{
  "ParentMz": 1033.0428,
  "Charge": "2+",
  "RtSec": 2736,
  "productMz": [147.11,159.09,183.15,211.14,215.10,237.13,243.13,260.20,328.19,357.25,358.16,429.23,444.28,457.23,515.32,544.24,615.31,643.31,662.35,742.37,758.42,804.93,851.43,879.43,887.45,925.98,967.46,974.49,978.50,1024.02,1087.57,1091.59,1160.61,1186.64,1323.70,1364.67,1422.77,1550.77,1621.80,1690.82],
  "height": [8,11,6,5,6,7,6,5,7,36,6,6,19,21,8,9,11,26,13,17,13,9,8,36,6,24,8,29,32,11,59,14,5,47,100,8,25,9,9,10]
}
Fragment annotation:
- y1, 147.11
- imm. W, 159.09
- int PL-CO, 183.15
- int PL, 211.14
- b2, 215.10
- int VH, 237.13
- int LE, 243.13
- y2, 260.20
- b3, 328.19
- y3, 357.25
- int DLE, 358.16
- y4, 444.28
- b4, 457.23
- y5, 515.32
- int DLEW, 544.24
- a5, 615.31
- b5, 643.31
- y12 2+, 662.35
- b6, 742.37
- y7, 758.42
- y14 2+, 804.93
- a7, 851.43
- b7, 879.43
- y8, 887.45
- y16 2+, 925.98
- y9, 974.49
- b8, 978.50
- precursor-H2O 2+, 1024.02
- y10, 1087.57
- b9, 1091.59
- b10-H2O, 1160.61
- y11, 1186.64
- y12, 1323.70
- b12, 1364.67
- y13, 1422.77
- b14, 1621.80
- b15-H2O, 1690.82
Putative peptide: VDLEWVHVLSEGWASPLK
Match probability: 0.99
PTMs: none; Calculated monoisotopic mass: 2064.0680 Da; Mass error: +1.5 ppm; Cleavages seen: 16 of 17

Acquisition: Sample from Arabidopsis thaliana. Proteolysis was carried out with trypsin.